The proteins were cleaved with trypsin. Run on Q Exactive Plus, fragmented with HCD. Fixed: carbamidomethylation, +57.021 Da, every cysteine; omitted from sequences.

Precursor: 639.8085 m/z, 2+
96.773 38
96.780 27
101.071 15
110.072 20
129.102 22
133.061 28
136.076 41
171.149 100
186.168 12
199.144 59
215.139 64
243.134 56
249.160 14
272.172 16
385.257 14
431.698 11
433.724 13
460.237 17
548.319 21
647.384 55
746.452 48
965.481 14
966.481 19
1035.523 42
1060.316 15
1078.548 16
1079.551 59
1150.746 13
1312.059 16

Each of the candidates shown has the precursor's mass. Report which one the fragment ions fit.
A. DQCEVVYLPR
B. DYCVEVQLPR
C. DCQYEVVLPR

A. Matches among the b and y ions: 6 for A, 2 for B and 2 for C.

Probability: 99%
Explained peaks: 101.071 imm(Q) | 136.076 imm(Y) | 272.172 y2 | 385.257 y3 | 548.319 y4 | 647.384 y5 | 746.452 y6 | 1035.523 y8